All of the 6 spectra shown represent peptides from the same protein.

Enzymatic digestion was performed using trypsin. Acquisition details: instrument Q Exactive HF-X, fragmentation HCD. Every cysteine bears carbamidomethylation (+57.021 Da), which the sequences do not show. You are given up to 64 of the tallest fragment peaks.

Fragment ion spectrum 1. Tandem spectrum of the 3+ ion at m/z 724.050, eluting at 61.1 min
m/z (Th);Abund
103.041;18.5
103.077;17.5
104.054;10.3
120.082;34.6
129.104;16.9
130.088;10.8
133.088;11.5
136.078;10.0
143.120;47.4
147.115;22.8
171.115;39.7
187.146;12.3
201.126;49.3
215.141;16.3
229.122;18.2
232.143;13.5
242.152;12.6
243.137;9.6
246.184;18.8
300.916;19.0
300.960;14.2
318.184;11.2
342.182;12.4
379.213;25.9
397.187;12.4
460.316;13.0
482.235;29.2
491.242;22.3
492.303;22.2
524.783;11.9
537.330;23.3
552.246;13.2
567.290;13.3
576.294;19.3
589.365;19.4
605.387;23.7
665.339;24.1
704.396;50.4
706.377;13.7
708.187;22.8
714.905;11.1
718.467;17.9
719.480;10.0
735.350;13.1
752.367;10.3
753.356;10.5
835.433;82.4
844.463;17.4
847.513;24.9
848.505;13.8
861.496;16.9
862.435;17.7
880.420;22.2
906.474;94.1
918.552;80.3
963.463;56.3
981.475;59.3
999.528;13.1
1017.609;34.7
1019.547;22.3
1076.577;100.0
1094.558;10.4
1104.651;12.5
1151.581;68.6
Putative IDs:
1) DIGEHISQTIGLAMDETIVK	99%
Annotated peaks: 1076.577: y10; 906.474: y8; 835.433: y7; 1151.581: b11; 981.475: b9; 963.463: b9-H2O; 704.396: y6; 201.126: a2; 482.235: b9-H2O++; 665.339: b6; 147.115: y1; 1019.547: y9; 491.242: b9++; 880.420: b8; 589.365: y5; 576.294: b11++; 246.184: y2; 229.122: b2; 129.104: y1-H2O; 215.141: int(TI); 567.290: b11-H2O++; 552.246: b5; 460.316: y4; 242.152: int(GLA); 187.146: int(TI-CO); 130.088: y1-NH3; 1094.558: b10; 104.054: imm. M; 752.367: b7
Probably co-isolated: IGGNSVAEIIIFGR (2+), giving 171.115: b2; 232.143: y2; 342.182: b4; 379.213: y3; 605.387: y5; 718.467: y6; 847.513: y7; 918.552: y8; 1104.651: y10

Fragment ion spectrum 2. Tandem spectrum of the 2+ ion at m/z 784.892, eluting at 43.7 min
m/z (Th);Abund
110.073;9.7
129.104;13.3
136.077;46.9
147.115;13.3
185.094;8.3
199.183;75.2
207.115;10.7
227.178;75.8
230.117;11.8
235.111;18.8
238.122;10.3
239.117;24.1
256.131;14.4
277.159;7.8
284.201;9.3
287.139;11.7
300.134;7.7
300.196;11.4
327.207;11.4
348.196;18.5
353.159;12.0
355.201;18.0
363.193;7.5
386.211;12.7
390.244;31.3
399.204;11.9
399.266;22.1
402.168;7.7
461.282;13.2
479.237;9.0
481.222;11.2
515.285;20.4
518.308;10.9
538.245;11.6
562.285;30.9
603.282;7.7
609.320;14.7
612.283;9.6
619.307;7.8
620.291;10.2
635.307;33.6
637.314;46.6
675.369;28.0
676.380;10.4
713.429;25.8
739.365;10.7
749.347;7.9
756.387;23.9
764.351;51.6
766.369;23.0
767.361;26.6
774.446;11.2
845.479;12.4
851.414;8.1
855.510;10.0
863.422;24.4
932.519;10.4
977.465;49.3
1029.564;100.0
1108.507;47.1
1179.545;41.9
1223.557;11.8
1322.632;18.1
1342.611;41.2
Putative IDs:
1) ILYAMNVEGNTSEK	90%
Annotated peaks: 227.178: b2; 199.183: a2; 764.351: y7; 977.465: y9; 1108.507: y10; 136.077: imm. Y; 1179.545: y11; 1342.611: y12; 635.307: y6; 390.244: b3; 863.422: y8; 235.111: int(YA); 348.196: int(LYA); 129.104: y1-H2O; 147.115: y1; 461.282: b4; 207.115: int(YA-CO); 479.237: int(LYAM); 277.159: int(LY); 402.168: int(EGNT); 363.193: y3

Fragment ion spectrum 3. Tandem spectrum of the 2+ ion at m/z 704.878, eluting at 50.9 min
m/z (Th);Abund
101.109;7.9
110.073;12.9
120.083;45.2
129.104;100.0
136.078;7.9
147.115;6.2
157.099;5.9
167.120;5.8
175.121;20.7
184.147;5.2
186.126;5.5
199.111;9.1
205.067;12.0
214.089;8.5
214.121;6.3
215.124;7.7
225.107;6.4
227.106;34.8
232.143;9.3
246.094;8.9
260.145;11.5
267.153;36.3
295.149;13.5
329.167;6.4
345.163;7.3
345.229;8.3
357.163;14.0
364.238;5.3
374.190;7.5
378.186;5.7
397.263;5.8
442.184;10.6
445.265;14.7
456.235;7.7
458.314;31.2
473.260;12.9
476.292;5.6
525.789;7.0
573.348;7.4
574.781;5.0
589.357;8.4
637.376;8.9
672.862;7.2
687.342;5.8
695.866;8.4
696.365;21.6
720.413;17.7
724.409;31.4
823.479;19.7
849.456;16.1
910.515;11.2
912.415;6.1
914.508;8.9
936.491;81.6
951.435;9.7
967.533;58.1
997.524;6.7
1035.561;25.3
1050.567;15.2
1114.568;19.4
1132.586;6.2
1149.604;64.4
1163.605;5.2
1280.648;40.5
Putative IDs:
1) KMNVSEFDILGR	99%
Annotated peaks: 936.491: y8; 1149.604: y10; 120.083: imm. F; 1280.648: y11; 458.314: y4; 1035.561: y9; 696.365: precursor-NH3++; 175.121: y1; 720.413: y6; 849.456: y7; 445.265: a4; 357.163: b3-NH3; 473.260: b4; 260.145: b2; 951.435: b8; 232.143: y2; 246.094: int(MN); 695.866: precursor-H2O++; 345.229: y3; 101.109: a1; 456.235: b4-NH3; 374.190: b3; 573.348: y5; 345.163: int(MNV); 214.121: int(NV); 1132.586: y10-NH3; 186.126: int(NV-CO)

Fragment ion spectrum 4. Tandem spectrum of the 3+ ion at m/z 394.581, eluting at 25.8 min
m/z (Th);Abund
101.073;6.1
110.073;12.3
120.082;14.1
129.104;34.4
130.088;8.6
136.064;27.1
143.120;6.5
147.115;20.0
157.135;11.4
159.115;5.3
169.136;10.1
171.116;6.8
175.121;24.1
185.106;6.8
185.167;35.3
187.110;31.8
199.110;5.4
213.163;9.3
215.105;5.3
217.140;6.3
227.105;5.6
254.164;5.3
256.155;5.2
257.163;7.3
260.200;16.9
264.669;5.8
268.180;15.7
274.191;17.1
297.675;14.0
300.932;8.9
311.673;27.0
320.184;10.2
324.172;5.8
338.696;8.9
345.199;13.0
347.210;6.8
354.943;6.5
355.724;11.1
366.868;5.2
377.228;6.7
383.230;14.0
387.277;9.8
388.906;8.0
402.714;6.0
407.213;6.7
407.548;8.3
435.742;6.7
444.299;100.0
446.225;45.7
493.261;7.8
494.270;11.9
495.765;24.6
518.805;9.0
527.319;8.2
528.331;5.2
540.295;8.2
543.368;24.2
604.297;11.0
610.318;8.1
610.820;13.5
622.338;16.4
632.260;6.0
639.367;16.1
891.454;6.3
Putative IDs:
1) KRPEQVGIVR	99%
Annotated peaks: 444.299: y4; 311.673: b5-NH3++; 543.368: y5; 175.121: y1; 274.191: y2; 622.338: b5-NH3; 639.367: b5; 268.180: b2-NH3; 320.184: b5++; 387.277: y3; 518.805: y9-NH3++; 527.319: y9++; 388.906: precursor-NH3+++; 257.163: y2-NH3; 101.073: imm. Q; 256.155: b4++

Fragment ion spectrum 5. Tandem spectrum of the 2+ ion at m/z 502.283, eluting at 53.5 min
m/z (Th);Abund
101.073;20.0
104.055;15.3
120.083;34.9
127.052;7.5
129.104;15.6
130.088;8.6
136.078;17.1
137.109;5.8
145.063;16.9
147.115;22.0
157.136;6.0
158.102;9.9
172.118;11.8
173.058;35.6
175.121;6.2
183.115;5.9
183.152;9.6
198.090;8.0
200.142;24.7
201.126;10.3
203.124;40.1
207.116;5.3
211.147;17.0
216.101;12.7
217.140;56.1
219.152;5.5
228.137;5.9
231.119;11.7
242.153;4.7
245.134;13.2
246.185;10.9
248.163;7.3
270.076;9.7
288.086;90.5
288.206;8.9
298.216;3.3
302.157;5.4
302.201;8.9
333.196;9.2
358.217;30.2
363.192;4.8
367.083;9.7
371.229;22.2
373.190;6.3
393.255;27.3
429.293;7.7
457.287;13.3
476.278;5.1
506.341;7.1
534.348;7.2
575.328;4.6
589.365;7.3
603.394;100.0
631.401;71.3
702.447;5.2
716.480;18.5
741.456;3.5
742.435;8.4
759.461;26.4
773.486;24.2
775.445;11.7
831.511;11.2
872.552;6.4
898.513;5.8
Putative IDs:
1) DGDLPIFVK	99%
Annotated peaks: 603.394: y5; 288.086: b3; 173.058: b2; 120.083: imm. F; 358.217: int(PIF); 393.255: y3; 147.115: y1; 716.480: y6; 145.063: a2; 129.104: y1-H2O; 457.287: int(PIFV); 831.511: y7; 246.185: y2; 270.076: b3-H2O; 302.201: y5++; 130.088: y1-NH3; 506.341: y4
Probably co-isolated: MVAILLDTK (2+), giving 231.119: b2; 248.163: y2; 302.157: b3; 363.192: y3; 476.278: y4; 589.365: y5; 702.447: y6; 773.486: y7; 872.552: y8

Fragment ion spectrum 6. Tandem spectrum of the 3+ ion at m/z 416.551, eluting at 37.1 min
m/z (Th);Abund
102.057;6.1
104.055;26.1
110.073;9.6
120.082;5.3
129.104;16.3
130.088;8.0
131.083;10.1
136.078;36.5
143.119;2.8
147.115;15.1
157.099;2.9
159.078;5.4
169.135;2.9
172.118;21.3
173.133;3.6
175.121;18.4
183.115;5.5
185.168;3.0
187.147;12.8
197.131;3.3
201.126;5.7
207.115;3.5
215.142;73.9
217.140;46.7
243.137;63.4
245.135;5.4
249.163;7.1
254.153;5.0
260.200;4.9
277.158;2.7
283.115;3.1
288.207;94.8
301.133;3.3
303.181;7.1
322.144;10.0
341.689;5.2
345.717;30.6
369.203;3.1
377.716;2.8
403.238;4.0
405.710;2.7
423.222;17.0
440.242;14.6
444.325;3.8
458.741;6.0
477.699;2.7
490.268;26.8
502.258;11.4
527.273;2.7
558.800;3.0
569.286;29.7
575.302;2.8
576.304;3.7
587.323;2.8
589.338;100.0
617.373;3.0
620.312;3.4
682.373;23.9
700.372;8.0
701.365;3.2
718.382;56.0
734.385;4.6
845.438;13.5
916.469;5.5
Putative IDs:
1) MLSAYIEHQR	99%
Annotated peaks: 217.140: a2; 136.078: imm. Y; 569.286: y4; 104.055: imm. M; 682.373: y5; 175.121: y1; 423.222: y6++; 440.242: y3; 845.438: y6; 502.258: y8++; 322.144: int(SAY); 110.073: imm. H; 303.181: y2; 102.057: imm. E; 458.741: y7++; 916.469: y7; 245.135: b2; 341.689: y5++; 558.800: y9++

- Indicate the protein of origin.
  DNA topoisomerase 4 subunit A (parC, A0AAW9JUK9, Carnobacterium maltaromaticum).

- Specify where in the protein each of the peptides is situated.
  ILYAMNVEGNTSEK (47-60), KRPEQVGIVR (338-347), MLSAYIEHQR (348-357), DGDLPIFVK (535-543), DIGEHISQTIGLAMDETIVK (575-594), KMNVSEFDILGR (725-736).

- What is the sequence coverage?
  Of 823 residues, they cover 75 (9%).